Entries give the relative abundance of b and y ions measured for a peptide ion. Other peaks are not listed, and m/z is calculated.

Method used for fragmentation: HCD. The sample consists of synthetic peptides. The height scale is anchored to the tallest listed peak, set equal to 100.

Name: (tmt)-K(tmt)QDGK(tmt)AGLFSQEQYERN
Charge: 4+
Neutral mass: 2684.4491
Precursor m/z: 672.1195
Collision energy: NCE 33
133.061 | 10.5 = y1
289.162 | 26.3 = y2
294.218 | 18.4 = b1^2+
358.247 | 7.9 = b2^2+
415.603 | 2.6 = b5^3+
415.760 | 100.0 = b3^2+
418.204 | 7.9 = y3
439.282 | 5.3 = b6^3+
444.271 | 5.3 = b4^2+
458.289 | 23.7 = b7^3+
495.983 | 55.3 = b8^3+
545.006 | 55.3 = b9^3+
574.017 | 36.8 = b10^3+
581.268 | 26.3 = y4
587.428 | 10.5 = b1
616.703 | 47.4 = b11^3+
622.900 | 5.3 = b5^2+
659.717 | 76.3 = b12^3+
686.929 | 13.2 = b7^2+
702.403 | 47.4 = b13^3+
709.326 | 31.6 = y5
743.471 | 15.8 = b8^2+
756.758 | 10.5 = b14^3+
799.772 | 21.1 = b15^3+
817.006 | 10.5 = b9^2+
830.514 | 10.5 = b3
860.522 | 10.5 = b10^2+
928.479 | 21.1 = y14^2+
966.428 | 7.9 = y7
1053.460 | 15.8 = y8
1200.528 | 7.9 = y9

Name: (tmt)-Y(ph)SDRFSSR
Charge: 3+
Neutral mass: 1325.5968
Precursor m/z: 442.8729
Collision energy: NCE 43
175.119 | 100.0 = y1
262.151 | 26.0 = y2
326.680 | 55.0 = y5^2+
349.183 | 87.0 = y3
416.184 | 7.0 = b4^2+
427.709 | 13.0 = y7^2+
473.200 | 49.0 = b1
496.251 | 78.0 = y4
560.232 | 13.0 = b2
576.750 | 11.0 = b7^2+
675.259 | 43.0 = b3

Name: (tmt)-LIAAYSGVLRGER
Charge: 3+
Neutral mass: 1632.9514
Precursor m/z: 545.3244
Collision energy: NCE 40
175.119 | 89.0 = y1
259.146 | 3.0 = y4^2+
304.162 | 2.0 = y2
315.688 | 3.0 = y5^2+
343.254 | 59.0 = b1
361.183 | 26.0 = y3
393.733 | 5.0 = y7^2+
437.249 | 4.0 = y8^2+
456.338 | 46.0 = b2
518.780 | 5.0 = y9^2+
527.375 | 92.0 = b3
554.299 | 11.0 = y10^2+
589.817 | 23.0 = y11^2+
598.413 | 100.0 = b4
630.368 | 11.0 = y5
637.395 | 4.0 = b10^2+
646.359 | 33.0 = y12^2+
730.427 | 14.0 = b12^2+
761.476 | 16.0 = b5
786.458 | 7.0 = y7
848.508 | 7.0 = b6
873.490 | 10.0 = y8
905.529 | 17.0 = b7
1036.553 | 7.0 = y9
1107.591 | 7.0 = y10
1178.628 | 9.0 = y11
1291.712 | 3.0 = y12

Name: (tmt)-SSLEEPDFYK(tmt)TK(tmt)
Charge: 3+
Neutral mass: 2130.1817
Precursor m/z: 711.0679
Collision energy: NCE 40
317.202 | 40.0 = b1
376.276 | 55.0 = y1
404.234 | 44.0 = b2
417.794 | 7.0 = y3^2+
477.323 | 55.0 = y2
499.326 | 14.0 = y4^2+
517.318 | 43.0 = b3
572.860 | 65.0 = y5^2+
646.361 | 100.0 = b4
678.900 | 59.0 = y7^2+
743.421 | 8.0 = y8^2+
775.404 | 73.0 = b5
827.940 | 9.0 = b10^2+
834.581 | 16.0 = y3
864.485 | 8.0 = y10^2+
872.456 | 7.0 = b6
997.645 | 10.0 = y4
1134.552 | 14.0 = b8
1259.740 | 7.0 = y6
1297.615 | 14.0 = b9
1356.793 | 19.0 = y7

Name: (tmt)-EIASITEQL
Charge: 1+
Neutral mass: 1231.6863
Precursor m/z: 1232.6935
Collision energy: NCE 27
260.160 | 3.0 = y2
359.213 | 21.0 = b1
472.297 | 38.0 = b2
490.251 | 2.0 = y4
543.334 | 55.0 = b3
603.335 | 1.0 = y5
630.366 | 56.0 = b4
690.367 | 2.0 = y6
743.450 | 100.0 = b5
844.498 | 55.0 = b6
874.488 | 4.0 = y8
973.540 | 78.0 = b7
1101.599 | 84.0 = b8

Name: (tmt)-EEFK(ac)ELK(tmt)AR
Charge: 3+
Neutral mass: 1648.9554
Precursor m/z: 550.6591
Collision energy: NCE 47
175.119 | 100.0 = y1
246.156 | 17.0 = y2
302.211 | 4.0 = y3^2+
358.753 | 22.0 = y4^2+
359.213 | 53.0 = b1
403.218 | 2.0 = b4^2+
423.274 | 4.0 = y5^2+
488.255 | 74.0 = b2
508.327 | 5.0 = y6^2+
581.861 | 10.0 = y7^2+
603.414 | 5.0 = y3
635.324 | 33.0 = b3
646.382 | 8.0 = y8^2+
702.911 | 6.0 = b7^2+
716.498 | 8.0 = y4
805.429 | 23.0 = b4
845.541 | 7.0 = y5
934.472 | 25.0 = b5
1015.646 | 6.0 = y6
1047.556 | 7.0 = b6
1162.715 | 3.0 = y7
1291.757 | 3.0 = y8

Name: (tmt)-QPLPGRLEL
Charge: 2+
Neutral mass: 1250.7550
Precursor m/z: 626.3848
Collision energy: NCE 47
132.102 | 3.0 = y1
261.145 | 3.0 = y2
358.229 | 100.0 = b1
439.774 | 8.0 = b6^2+
455.282 | 20.0 = b2
530.330 | 3.0 = y4
568.366 | 42.0 = b3
587.351 | 3.0 = y5
684.404 | 26.0 = y6
722.440 | 5.0 = b5
797.488 | 4.0 = y7
894.541 | 29.0 = y8

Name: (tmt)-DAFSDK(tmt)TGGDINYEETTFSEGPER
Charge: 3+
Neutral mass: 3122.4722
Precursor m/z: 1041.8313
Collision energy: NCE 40
175.119 | 46.0 = y1
345.197 | 74.0 = b1
401.214 | 10.0 = y3
416.234 | 33.0 = b2
458.236 | 82.0 = y4
561.813 | 9.0 = b6^2+
563.303 | 25.0 = b3
587.278 | 7.0 = y5
612.337 | 7.0 = b7^2+
640.848 | 6.0 = b8^2+
650.335 | 12.0 = b4
669.359 | 7.0 = b9^2+
674.310 | 18.0 = y6
726.872 | 100.0 = b10^2+
765.362 | 69.0 = b5
783.414 | 11.0 = b11^2+
821.379 | 17.0 = y7
840.436 | 37.0 = b12^2+
921.967 | 10.0 = b13^2+
922.427 | 19.0 = y8
986.489 | 9.0 = b14^2+
1023.474 | 26.0 = y9
1051.010 | 8.0 = b15^2+
1101.534 | 3.0 = b16^2+
1122.620 | 3.0 = b6
1152.517 | 22.0 = y10
1180.066 | 5.0 = y19^2+
1281.559 | 15.0 = y11
1444.623 | 9.0 = y12
1452.737 | 6.0 = b10
1558.666 | 10.0 = y13
1671.750 | 8.0 = y14

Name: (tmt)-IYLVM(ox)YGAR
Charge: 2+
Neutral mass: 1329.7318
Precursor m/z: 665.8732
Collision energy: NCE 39
175.119 | 83.3 = y1
246.156 | 4.2 = y2
303.178 | 12.5 = y3
343.254 | 100.0 = b1
466.241 | 25.0 = y4
506.318 | 70.8 = b2
619.402 | 91.7 = b3
718.470 | 70.8 = b4
865.505 | 8.3 = b5
988.492 | 4.2 = y8

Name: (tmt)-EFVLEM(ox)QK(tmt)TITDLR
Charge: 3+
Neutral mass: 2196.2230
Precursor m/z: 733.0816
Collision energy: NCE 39
175.119 | 15.0 = y1
288.203 | 100.0 = y2
359.213 | 13.0 = b1
403.230 | 2.0 = y3
504.278 | 1.0 = y4
506.281 | 12.0 = b2
602.367 | 1.0 = y8^2+
605.350 | 14.0 = b3
617.362 | 2.0 = y5
718.434 | 9.0 = b4
847.476 | 7.0 = b5
955.521 | 2.0 = b12^2+

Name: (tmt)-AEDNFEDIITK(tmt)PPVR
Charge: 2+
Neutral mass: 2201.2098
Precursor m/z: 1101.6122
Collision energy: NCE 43
175.119 | 28.0 = y1
301.207 | 52.0 = b1
371.240 | 10.0 = y3
430.250 | 32.0 = b2
468.293 | 87.0 = y4
545.277 | 100.0 = b3
659.320 | 32.0 = b4
806.388 | 14.0 = b5
825.551 | 15.0 = y5
867.969 | 9.0 = b11^2+
926.598 | 16.0 = y6
935.431 | 11.0 = b6
1039.682 | 11.0 = y7
1050.458 | 79.0 = b7
1152.767 | 39.0 = y8
1163.542 | 14.0 = b8
1267.794 | 12.0 = y9
1276.626 | 9.0 = b9
1396.836 | 8.0 = y10
1543.905 | 4.0 = y11
1657.948 | 6.0 = y12